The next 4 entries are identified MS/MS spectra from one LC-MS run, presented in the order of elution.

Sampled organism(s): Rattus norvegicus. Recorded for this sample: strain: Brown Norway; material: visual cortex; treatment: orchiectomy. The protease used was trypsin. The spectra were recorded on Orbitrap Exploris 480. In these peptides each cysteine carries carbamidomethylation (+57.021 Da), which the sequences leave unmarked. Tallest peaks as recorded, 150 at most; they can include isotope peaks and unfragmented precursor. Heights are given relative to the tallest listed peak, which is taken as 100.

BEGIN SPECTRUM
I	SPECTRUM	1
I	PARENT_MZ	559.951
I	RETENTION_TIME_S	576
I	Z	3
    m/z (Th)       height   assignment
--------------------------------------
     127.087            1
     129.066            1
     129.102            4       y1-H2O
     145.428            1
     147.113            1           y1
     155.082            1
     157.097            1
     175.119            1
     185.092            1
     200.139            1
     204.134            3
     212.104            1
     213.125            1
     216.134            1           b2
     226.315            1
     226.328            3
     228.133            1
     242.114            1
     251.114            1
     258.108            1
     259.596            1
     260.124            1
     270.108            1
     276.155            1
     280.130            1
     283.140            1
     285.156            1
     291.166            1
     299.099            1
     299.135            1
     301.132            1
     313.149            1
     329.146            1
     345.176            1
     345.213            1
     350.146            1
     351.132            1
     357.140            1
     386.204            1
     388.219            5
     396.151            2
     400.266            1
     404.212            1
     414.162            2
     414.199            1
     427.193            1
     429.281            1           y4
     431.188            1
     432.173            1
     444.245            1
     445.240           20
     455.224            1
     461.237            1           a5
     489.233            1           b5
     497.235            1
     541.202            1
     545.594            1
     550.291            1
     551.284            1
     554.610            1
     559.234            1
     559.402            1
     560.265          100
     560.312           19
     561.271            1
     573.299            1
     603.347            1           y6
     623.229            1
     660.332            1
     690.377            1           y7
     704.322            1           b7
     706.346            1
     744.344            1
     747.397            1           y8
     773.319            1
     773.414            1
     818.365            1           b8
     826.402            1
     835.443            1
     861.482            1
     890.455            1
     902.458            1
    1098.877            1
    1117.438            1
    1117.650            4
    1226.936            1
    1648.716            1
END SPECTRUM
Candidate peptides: {"KSTGDSQNLGSSSPGKK": "90%"}

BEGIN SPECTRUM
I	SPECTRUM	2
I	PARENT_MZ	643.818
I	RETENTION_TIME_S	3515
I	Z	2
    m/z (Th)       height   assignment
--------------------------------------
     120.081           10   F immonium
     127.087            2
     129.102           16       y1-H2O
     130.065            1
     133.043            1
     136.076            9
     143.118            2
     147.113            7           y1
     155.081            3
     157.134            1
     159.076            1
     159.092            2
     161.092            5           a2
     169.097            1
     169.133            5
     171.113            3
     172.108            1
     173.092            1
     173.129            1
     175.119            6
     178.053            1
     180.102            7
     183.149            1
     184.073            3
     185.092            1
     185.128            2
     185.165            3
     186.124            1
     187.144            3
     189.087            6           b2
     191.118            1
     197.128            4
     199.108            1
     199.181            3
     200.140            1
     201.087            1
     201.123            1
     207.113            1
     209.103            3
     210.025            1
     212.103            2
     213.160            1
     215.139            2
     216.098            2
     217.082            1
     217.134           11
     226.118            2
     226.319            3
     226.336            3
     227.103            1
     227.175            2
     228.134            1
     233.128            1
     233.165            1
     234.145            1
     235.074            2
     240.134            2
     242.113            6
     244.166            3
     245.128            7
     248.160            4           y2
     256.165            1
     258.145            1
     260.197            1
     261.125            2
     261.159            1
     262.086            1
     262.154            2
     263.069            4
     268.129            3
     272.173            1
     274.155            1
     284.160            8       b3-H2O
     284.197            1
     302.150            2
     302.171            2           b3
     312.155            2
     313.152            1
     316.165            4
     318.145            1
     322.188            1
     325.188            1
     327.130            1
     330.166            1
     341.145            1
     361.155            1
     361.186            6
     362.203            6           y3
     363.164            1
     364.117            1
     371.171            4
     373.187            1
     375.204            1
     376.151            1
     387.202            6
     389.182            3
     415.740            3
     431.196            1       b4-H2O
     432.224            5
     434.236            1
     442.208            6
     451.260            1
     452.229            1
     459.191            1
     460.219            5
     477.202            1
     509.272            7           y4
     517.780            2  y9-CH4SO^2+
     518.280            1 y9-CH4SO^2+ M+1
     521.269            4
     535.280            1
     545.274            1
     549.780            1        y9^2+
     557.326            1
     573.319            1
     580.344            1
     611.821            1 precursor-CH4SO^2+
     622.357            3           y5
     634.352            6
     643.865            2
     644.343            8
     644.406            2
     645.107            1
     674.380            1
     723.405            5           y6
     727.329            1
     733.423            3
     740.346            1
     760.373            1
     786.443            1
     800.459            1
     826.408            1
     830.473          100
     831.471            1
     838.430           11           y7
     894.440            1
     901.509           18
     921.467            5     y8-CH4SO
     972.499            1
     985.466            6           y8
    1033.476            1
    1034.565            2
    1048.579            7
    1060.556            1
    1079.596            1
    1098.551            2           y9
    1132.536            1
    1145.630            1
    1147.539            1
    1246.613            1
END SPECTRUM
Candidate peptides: {"STLM[Oxidation]DTLFNTK": "99%"}

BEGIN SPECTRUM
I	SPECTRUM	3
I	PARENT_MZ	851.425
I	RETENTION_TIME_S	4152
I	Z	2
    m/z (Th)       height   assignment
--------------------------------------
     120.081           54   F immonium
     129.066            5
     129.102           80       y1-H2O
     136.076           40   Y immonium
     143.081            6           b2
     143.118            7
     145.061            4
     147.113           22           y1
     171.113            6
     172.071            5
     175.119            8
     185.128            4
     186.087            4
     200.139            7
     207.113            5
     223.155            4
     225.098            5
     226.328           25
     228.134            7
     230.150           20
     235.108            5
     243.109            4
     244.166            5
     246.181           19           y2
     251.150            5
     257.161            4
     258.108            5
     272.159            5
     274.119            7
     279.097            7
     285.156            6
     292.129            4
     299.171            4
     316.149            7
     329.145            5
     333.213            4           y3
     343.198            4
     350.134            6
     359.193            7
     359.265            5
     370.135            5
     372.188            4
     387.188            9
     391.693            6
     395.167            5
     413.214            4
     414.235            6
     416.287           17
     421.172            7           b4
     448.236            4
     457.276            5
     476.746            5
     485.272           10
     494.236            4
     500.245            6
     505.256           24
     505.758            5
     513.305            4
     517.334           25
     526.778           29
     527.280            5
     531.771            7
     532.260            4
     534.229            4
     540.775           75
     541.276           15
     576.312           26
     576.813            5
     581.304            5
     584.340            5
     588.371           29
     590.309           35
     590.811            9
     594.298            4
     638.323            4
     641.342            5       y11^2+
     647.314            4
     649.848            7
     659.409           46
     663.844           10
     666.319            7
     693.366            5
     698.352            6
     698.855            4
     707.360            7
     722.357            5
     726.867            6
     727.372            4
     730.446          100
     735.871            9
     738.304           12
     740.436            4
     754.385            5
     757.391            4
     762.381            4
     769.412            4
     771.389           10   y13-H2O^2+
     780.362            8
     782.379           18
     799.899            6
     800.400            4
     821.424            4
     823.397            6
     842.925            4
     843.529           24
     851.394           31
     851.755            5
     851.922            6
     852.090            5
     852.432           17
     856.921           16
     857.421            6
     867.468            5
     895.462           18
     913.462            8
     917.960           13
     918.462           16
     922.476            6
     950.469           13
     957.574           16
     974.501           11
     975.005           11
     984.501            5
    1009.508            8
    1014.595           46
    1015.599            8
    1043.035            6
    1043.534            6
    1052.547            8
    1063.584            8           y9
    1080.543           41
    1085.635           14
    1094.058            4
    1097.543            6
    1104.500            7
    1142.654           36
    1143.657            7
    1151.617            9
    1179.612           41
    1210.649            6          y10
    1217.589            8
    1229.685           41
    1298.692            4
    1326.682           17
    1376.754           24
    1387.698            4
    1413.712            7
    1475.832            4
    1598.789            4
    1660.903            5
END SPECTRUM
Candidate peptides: {"AAYDAFSSWKEISVK": "90%"}

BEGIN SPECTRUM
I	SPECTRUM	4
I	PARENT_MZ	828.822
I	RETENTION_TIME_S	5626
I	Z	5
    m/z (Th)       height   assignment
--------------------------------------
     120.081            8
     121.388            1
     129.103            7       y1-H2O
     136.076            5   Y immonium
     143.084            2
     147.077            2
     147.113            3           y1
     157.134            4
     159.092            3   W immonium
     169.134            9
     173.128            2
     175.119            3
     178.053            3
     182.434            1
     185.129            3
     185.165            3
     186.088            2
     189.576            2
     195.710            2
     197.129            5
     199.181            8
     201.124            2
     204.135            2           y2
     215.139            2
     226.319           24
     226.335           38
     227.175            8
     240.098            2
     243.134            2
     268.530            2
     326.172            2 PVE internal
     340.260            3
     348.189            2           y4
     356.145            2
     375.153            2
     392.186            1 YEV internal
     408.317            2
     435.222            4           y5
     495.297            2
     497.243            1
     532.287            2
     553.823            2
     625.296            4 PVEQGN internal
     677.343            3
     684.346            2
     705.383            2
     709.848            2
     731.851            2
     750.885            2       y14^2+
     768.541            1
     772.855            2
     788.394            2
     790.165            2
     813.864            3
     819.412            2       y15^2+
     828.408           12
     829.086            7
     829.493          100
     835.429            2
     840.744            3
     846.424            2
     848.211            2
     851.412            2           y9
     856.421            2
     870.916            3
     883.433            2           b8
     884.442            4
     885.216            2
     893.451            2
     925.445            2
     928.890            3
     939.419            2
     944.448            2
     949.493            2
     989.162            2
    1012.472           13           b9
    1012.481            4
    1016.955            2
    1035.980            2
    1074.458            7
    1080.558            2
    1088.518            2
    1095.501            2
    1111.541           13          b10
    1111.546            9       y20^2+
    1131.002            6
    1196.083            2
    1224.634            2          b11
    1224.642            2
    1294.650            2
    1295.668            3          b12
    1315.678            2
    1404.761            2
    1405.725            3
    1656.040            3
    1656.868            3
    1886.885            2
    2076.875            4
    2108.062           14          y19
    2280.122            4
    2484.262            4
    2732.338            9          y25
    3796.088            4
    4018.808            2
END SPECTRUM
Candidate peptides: {"SVHPYEVAEVIALPVEQGNPPYLHWVHQVTESVSGSGK": "90%"}